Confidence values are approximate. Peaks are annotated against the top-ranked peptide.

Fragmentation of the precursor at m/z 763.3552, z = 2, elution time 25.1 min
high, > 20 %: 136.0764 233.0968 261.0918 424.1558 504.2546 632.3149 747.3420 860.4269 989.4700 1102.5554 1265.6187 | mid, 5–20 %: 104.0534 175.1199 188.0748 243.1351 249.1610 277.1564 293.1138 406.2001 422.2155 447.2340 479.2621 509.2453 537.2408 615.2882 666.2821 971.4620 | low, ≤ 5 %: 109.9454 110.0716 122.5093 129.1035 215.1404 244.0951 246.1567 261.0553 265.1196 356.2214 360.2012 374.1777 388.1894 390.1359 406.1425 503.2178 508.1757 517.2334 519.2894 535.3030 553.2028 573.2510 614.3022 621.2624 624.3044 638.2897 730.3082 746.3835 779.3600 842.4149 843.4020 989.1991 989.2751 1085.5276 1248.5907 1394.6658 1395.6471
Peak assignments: 175.1199: y(1) +R, 246.1567: y(2) +A, 360.2012: y(3) +N, 447.2340: y(4) +S, 504.2546: y(5) +G, 632.3149: y(6) +Q, 747.3420: y(7) +D, 374.1777: y(7)^2+, 860.4269: y(8) +L, 989.4700: y(9) +E, 1102.5554: y(10) +L, 1265.6187: y(11) +Y, 1394.6658: y(12) +E, 261.0918: b(2) +ME, 424.1558: b(3) +Y, 537.2408: b(4) +L, 666.2821: b(5) +E, 614.3022: y(6)-H2O, 615.2882: y(6)-NH3, 730.3082: y(7)-NH3, 842.4149: y(8)-H2O, 843.4020: y(8)-NH3, 971.4620: y(9)-H2O, 1085.5276: y(10)-NH3, 1248.5907: y(11)-NH3, 624.3044: y(11)-H2O^2+, 406.1425: b(3)-H2O, 233.0968: a(2), 509.2453: a(4), 638.2897: a(5), 215.1404: internal-LE-CO, 243.1351: internal-LE, 244.0951: internal-DQ, 249.1610: internal-YL-CO, 265.1196: internal-EY-CO, 277.1564: internal-YL, 293.1138: internal-EY, 356.2214: internal-LEL, 388.1894: internal-EYL-H2O, 406.2001: internal-EYL, 104.0534: Imm-M, 136.0764: Imm-Y
Peptide call: MEYLELDQGSNAR - very high, 99%
PTMs: none | Formula: C63H100N18O24S | Mass error: +5.2 ppm | Explained intensity: 92% | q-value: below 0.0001 | Observed mass: 1524.696 Da | Residues whose order the peaks leave open: none

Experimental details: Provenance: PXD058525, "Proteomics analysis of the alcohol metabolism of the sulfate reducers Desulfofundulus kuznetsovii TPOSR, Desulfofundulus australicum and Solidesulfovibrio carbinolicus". Experimental condition: material: cells; genotype: wild type; treatment: electron donor: ethanol; dose: 20 mM; medium: sulfate basal medium with cobalt and vitamin B12; time: mid-exponential phase. Digestion of the proteins employed trypsin. How were the spectra acquired? On Orbitrap Exploris 480, using HCD.